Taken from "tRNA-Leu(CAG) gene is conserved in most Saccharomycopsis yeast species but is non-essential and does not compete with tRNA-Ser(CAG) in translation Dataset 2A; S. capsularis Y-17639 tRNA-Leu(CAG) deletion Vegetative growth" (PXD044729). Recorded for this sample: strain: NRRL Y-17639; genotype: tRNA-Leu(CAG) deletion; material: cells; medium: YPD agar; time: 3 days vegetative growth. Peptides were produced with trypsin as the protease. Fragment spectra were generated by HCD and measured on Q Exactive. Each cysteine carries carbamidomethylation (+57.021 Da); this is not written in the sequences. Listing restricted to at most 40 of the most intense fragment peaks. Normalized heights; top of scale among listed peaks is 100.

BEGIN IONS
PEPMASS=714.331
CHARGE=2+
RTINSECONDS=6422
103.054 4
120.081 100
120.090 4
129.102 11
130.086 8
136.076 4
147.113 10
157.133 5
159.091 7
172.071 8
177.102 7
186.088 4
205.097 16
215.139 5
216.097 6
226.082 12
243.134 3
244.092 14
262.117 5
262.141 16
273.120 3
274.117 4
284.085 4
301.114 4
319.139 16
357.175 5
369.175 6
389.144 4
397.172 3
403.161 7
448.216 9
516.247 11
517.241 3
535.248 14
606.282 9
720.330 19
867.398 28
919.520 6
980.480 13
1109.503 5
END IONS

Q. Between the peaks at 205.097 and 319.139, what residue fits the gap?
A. Delta = 114.042; match: asparagine (N) (residue mass 114.043).

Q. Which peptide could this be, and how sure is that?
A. FGNEIFNASWN(deam)K (99%)

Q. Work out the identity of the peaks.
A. 120.081 = imm. F; 129.102 = y1-H2O; 130.086 = y1-NH3; 147.113 = y1; 159.091 = imm. W; 172.071 = int(GN); 177.102 = a2; 186.088 = int(NA); 205.097 = b2; 215.139 = int(EI-CO); 216.097 = int(NE-CO); 226.082 = int(NE-H2O); 243.134 = int(EI); 244.092 = int(NE); 262.117 = int(FN); 262.141 = y2; 273.120 = int(NAS); 274.117 = int(SW); 301.114 = int(GNE); 319.139 = b3; 357.175 = int(NEI); 389.144 = int(SWN(deam)); 448.216 = y3; 517.241 = y4-H2O; 535.248 = y4; 606.282 = y5; 720.330 = y6; 867.398 = y7; 980.480 = y8